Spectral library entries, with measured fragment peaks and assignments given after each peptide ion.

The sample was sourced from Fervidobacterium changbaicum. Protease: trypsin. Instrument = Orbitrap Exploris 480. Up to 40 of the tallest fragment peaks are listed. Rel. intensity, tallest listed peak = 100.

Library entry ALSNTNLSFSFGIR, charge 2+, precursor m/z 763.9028
120.0808,8 <F immonium>
129.1018,10
157.1329,7 <a(2)>
175.1183,6 <y(1)>
178.0536,4
185.1284,5 <b(2)>
226.5450,100
226.5766,14
442.2786,13
579.3321,7 <y(5)>
726.3969,4 <y(6)>
813.4182,11 <y(7)>
911.4926,11
1040.5593,9 <y(9)>
1141.5991,5 <y(10)>
1325.6622,5 <y(12)-NH3>
Conf.: 99%

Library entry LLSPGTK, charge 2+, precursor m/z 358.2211
120.0806,12
129.1020,48 <y(1)-H2O>
130.0856,11 <y(1)-NH3>
136.0757,14
143.0812,45
147.1126,33 <y(1)>
157.1336,14
158.0916,14
171.1491,10
175.1186,100
183.1488,10
185.1291,15
185.1649,15
197.1285,25
199.1801,40 <a(2)>
215.1387,13
226.5345,21
226.5671,25
227.1743,10 <b(2)>
229.1545,12
244.1648,12
245.1126,16
246.1273,16
257.1610,13
258.1441,18
260.1960,10
275.1704,14
324.2014,13
341.0171,25
342.2119,10
374.2384,18
385.2557,85
402.2335,23 <y(4)>
471.2493,14
473.3044,14
489.2656,43 <y(5)>
500.2786,13
571.3180,19
572.3231,25
602.3533,17 <y(6)>
Conf.: 95%

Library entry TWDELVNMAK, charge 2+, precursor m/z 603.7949
120.0806,14
129.0657,14
129.1018,14 <y(1)-H2O>
130.0653,5
132.0808,6
136.0753,100
147.1129,9 <y(1)>
159.0915,8 <W immonium>
175.1186,6
177.1023,9
187.0865,7
205.0964,5
215.1399,4
226.5368,16
226.5683,11
235.1439,20
244.1648,14
245.0768,5
249.1592,36
260.1390,22 <a(2)>
263.1390,8
288.1346,11 <b(2)>
352.1327,5
358.1631,4 <internal DEL>
391.2339,8
460.2842,4
463.2321,10 <y(4)>
490.2487,6
531.2686,5
562.2968,5 <y(5)>
589.3182,4
623.3502,11
675.3909,4 <y(6)>
786.4170,12 <y(7)-H2O>
857.4501,18
864.4542,12
919.4523,21 <y(8)>
928.4573,10
940.4879,6
944.5343,10
Conf.: 99%